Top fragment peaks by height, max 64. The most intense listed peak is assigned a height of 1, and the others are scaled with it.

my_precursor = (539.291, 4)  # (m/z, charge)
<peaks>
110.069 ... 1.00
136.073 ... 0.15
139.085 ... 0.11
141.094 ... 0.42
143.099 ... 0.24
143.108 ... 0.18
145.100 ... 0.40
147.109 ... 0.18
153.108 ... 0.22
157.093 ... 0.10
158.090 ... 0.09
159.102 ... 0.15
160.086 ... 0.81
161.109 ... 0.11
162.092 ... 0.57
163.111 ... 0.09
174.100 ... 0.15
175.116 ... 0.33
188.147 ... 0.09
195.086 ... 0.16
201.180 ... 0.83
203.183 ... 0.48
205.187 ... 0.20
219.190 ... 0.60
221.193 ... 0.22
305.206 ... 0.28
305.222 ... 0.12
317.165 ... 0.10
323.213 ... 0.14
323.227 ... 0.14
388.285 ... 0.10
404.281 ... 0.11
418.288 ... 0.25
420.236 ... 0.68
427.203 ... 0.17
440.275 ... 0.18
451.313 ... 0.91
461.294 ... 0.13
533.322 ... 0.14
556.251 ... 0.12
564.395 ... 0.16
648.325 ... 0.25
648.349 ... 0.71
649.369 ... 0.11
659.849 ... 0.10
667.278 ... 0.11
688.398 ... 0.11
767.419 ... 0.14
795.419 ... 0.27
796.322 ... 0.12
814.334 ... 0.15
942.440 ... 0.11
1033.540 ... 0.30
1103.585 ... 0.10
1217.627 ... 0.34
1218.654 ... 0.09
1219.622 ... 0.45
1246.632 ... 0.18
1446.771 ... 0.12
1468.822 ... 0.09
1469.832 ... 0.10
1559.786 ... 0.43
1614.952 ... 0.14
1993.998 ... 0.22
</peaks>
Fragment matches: 175.12 (y1); 427.20 (y3); 556.25 (y4); 814.33 (y6); 1246.63 (y7); 420.24 (b1); 533.32 (b2); 648.35 (b3); 795.42 (b4); 1469.83 (b7); 158.09 (y1-NH3); 667.28 (y5-H2O); 796.32 (y6-H2O); 767.42 (a4); 110.07 (imm. H)
Peptide call: (itraq8)-DIDFLK(itraq8)EEEHDR
Certainty: 90%
Elemental formula: C80[13C]14H148N24[15N]2O31 | Theoretical neutral mass: 2153.1214 Da | Share of listed intensity explained: 26% | Backbone bonds with an ion: 10 of 11 | From protein: Inosine-5'-monophosphate dehydrogenase 2 (Impdh2, P24547) | Position in protein: 162-173 | Stretches of unproven order: H10-D11

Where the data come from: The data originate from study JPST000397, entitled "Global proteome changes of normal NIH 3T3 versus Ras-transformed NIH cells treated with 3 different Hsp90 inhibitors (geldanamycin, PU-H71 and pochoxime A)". The sample is from Mus musculus. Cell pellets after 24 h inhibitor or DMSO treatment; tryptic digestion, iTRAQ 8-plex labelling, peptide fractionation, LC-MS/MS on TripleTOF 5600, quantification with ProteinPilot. Sample details: material: cultured fibroblast cells; time: 24 h treatment; medium: DMEM with 10% fetal bovine serum; mixed in run: normal NIH-3T3 and Ras-transformed NIH-3T3 cells treated with vehicle (DMSO), geldanamycin, PU-H71 or pochoxime A. The proteins underwent trypsin digestion. Spectra were acquired on TripleTOF 5600.